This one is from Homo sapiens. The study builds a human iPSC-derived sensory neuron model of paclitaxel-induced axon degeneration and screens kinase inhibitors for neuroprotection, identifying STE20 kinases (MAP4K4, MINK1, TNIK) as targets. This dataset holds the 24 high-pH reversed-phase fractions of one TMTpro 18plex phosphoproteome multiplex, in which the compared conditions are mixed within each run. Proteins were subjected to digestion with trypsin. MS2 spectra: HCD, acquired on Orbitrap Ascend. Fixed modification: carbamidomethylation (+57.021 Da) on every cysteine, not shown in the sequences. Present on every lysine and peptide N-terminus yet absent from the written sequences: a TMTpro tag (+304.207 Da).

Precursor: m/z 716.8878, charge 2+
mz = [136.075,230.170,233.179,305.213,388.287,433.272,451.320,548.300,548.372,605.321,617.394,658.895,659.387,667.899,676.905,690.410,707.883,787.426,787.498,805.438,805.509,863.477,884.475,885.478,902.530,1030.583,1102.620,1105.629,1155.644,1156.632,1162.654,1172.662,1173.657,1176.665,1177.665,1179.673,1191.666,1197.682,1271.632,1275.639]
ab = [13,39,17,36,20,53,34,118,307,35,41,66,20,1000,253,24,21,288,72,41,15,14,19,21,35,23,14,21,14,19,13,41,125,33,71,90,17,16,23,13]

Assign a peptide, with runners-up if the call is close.
1. QDGLS(ph)PK | secure

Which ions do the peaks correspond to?
305.21 = whole tag | 433.27 = b_1+ | 451.32 = y_1+ | 548.30 = b_2+ | 548.37 = y_2+ | 605.32 = b_3+ | 617.39 = y_3-H3PO4+ | 667.90 = precursor-H3PO4++ | 707.88 = precursor-H2O++ | 787.43 = b_5-H3PO4+ | 787.50 = y_5-H3PO4+ | 884.48 = b_6-H3PO4+ | 885.48 = y_5+ | 902.53 = y_6-H3PO4+

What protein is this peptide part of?
SH3 and PX domain-containing protein 2B (SH3PXD2B, A1X283), residues 716 to 722.